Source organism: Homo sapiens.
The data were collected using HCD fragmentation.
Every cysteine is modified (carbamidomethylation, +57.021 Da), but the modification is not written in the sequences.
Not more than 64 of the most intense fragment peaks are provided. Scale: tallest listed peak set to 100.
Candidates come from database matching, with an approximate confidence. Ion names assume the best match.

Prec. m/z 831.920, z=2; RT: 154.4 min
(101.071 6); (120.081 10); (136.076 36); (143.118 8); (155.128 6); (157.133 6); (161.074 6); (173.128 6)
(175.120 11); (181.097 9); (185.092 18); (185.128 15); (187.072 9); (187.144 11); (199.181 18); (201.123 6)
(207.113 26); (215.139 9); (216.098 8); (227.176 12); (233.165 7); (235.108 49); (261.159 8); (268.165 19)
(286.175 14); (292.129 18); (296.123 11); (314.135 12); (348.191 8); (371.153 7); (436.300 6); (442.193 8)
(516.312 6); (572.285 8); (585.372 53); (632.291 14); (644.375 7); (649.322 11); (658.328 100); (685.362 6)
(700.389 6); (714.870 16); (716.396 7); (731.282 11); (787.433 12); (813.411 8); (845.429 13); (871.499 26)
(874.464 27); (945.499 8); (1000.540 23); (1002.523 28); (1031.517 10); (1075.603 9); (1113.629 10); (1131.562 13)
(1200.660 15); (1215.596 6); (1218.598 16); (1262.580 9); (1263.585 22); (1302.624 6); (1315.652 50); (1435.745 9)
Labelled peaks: 120.081 -> imm F, 173.128 -> VT-CO internal, 175.120 -> y1, 185.092 -> PS internal, 187.072 -> EG internal, 187.144 -> TL-CO internal, 201.123 -> VT internal, 207.113 -> a2, 215.139 -> TL internal, 216.098 -> GAS internal, 233.165 -> FL-CO internal, 235.108 -> b2, 261.159 -> FL internal, 296.123 -> PSE-H2O internal, 314.135 -> PSE internal, 348.191 -> b3, 442.193 -> PSEGA internal, 585.372 -> y5, 649.322 -> y13-H2O 2+, 658.328 -> y13 2+, 714.870 -> y14 2+, 787.433 -> y7, 874.464 -> y8, 945.499 -> y9, 1002.523 -> y10, 1131.562 -> y11, 1218.598 -> y12, 1315.652 -> y13
Best candidate: SFLPSEGASSDPVTLR
Certainty: almost certain
PTMs: none; Formula: C72H115N19O26; Calculated mass: 1661.8261 Da; Share of listed intensity explained: 57%; Backbone bonds with an ion: 10 of 15; From protein: E3 ubiquitin-protein ligase AMFR (AMFR, Q9UKV5); Position in protein: 610-625; Species: Homo sapiens